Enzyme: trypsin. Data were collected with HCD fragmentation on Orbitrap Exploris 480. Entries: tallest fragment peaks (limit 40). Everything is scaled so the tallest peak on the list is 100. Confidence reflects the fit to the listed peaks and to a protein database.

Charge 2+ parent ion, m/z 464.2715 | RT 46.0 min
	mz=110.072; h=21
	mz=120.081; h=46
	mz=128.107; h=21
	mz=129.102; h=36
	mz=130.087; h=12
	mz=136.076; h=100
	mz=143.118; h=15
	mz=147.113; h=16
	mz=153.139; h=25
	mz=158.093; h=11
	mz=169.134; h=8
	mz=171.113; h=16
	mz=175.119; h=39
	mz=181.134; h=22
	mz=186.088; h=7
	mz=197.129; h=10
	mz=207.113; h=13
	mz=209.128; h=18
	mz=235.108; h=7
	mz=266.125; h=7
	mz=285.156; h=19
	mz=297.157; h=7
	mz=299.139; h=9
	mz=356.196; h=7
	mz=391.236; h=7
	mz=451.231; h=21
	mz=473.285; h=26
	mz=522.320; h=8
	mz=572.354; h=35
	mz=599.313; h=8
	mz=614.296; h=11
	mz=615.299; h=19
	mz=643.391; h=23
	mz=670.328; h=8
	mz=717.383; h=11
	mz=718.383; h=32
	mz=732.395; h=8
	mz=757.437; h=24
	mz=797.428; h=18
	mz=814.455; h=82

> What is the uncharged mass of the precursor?
926.528 Da; that is (m/z − 1.00728) times 2.

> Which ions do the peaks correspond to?
143.12 [a2], 158.09 [y1-NH3], 171.11 [b2], 175.12 [y1], 285.16 [b3], 356.20 [b4], 473.29 [y4], 572.35 [y5], 643.39 [y6], 757.44 [y7], 797.43 [y8-NH3], 814.46 [y8]

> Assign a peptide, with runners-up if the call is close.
{"IGNAVNALR": "secure, 99%"}

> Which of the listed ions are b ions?
b2, b3 and b4.

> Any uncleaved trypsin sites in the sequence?
No.

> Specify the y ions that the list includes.
y1, y4, y5, y6, y7 and y8.

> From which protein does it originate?
Laminin subunit alpha (A0A8R2LYW9), residues 3496 to 3504.